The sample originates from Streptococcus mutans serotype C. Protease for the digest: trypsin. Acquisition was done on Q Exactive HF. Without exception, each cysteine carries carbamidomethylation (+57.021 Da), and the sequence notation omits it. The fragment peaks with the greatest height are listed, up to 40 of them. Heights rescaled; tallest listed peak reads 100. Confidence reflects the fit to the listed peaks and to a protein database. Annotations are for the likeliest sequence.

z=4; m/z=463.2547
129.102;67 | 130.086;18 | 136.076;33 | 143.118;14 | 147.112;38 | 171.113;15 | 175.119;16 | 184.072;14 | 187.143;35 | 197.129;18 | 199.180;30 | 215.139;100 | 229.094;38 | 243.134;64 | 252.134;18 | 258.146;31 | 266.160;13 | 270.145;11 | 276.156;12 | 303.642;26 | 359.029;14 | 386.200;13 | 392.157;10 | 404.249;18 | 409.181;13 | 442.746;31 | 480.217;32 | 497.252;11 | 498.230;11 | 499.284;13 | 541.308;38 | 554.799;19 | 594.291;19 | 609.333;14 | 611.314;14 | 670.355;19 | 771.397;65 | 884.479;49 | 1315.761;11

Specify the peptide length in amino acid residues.
Residues: 16.

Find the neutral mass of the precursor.
Multiplying (m/z − 1.00728) by 4 gives a neutral mass of 1848.990 Da.

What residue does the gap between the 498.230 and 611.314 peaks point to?
With a residue mass of 113.084, leucine or isoleucine (L/I) matches the gap of 113.084.

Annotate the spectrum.
y1 +K at 147.112, y2 +E at 276.156, y3 +K at 404.249, y4 +H at 541.308, y5 +E at 670.355, y6 +T at 771.397, y6++ at 386.200, y7 +L at 884.479, y7++ at 442.746, y8++ +L at 499.284, b2 +NN at 229.094, b5 +PTA at 498.230, b6 +L at 611.314, y1-H2O at 129.102, y1-NH3 at 130.086, y2-H2O at 258.146, y9-H2O++ at 554.799, b4-H2O at 409.181, b5-H2O at 480.217, b6-NH3 at 594.291, int(LT-CO) at 187.143, int(LT-H2O) at 197.129, int(LT) at 215.139, int(IE) at 243.134, int(PTA-H2O) at 252.134, int(HK) at 266.160, int(PTA) at 270.145

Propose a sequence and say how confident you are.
{"NNPTALIELLTEHKEK": "very high"}

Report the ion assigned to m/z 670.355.
The peak at m/z 670.355 belongs to y5, i.e. the last 5 residues (EHKEK), charge 1+.

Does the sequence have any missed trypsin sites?
The peptide has 1, after K14.